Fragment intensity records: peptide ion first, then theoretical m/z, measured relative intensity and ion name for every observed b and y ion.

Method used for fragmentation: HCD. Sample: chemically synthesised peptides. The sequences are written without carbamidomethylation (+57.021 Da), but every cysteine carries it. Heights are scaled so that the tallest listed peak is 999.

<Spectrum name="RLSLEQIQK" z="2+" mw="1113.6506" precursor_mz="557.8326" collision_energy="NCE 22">
<masses>147.113 275.171 364.208 388.255 420.751 470.309 484.780 516.314 599.351 727.410 840.494 968.552</masses>
<heights>646 529 118 118 235 118 176 235 470 705 999 881</heights>
<annotation>"y1" "y2" "b6^2+" "y3" "b7^2+" "b4" "b8^2+" "y4" "b5" "b6" "b7" "b8"</annotation>
</Spectrum>

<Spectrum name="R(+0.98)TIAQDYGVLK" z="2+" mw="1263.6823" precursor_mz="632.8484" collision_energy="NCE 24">
<masses>147.113 259.140 260.197 359.265 372.224 411.721 416.287 443.261 447.240 503.782 554.306 571.320 579.350 686.347 694.377 822.436 893.473 1005.500 1006.557 1107.604 1118.584</masses>
<heights>130 210 240 30 130 30 100 70 40 410 200 10 190 20 350 579 999 20 410 90 10</heights>
<annotation>"y1" "b2" "y2" "y3" "b3" "y7^2+" "y4" "b4" "y8^2+" "y9^2+" "y10^2+" "b5" "y5" "b6" "y6" "y7" "y8" "b9" "y9" "y10" "b10"</annotation>
</Spectrum>

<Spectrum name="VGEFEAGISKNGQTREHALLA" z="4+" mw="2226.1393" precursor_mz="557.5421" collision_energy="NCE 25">
<masses>157.097 203.139 286.140 316.223 532.294 548.299 555.973 598.987 614.303 637.982 648.010 675.676 691.024 710.031 712.884 713.371 769.426 797.937 833.455 897.977 920.950 956.469 971.511</masses>
<heights>172 172 80 23 23 23 46 69 80 253 264 241 299 999 46 80 11 46 57 34 11 34 11</heights>
<annotation>"b2" "y2" "b3" "y3" "y15^3+" "y10^2+" "y16^3+" "y17^3+" "b17^3+" "b18^3+" "y18^3+" "b19^3+" "y19^3+" "y20^3+" "y13^2+" "b20^3+" "y14^2+" "y15^2+" "y16^2+" "y17^2+" "b17^2+" "b18^2+" "y18^2+"</annotation>
</Spectrum>

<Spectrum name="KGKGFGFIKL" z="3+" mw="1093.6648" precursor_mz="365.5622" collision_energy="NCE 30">
<masses>132.102 186.124 260.197 260.678 288.169 314.219 361.703 373.281 483.792 518.309 520.349 575.330 577.371 722.398 724.439 781.461 835.482</masses>
<heights>818 409 999 136 182 136 91 363 272 91 91 91 227 454 91 182 227</heights>
<annotation>"y1" "b2" "y2" "y4^2+" "b6^2+" "b3" "b7^2+" "y3" "y9^2+" "b5" "y4" "b6" "y5" "b7" "y6" "y7" "b8"</annotation>
</Spectrum>

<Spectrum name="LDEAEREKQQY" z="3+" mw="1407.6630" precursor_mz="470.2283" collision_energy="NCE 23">
<masses>182.081 229.118 358.161 490.743 526.262 590.783 614.302 648.297</masses>
<heights>20 110 10 20 90 559 40 999</heights>
<annotation>"y1" "b2" "b3" "y7^2+" "y8^2+" "y9^2+" "b10^2+" "y10^2+"</annotation>
</Spectrum>

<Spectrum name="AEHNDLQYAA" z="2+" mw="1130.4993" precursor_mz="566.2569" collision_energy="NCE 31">
<masses>161.092 201.087 284.112 324.155 338.146 340.654 404.683 452.189 486.215 567.216 680.300 808.358 971.422</masses>
<heights>220 40 40 40 110 70 140 70 70 230 460 999 230</heights>
<annotation>"y2" "b2" "b5^2+" "y3" "b3" "b6^2+" "b7^2+" "b4" "b8^2+" "b5" "b6" "b7" "b8"</annotation>
</Spectrum>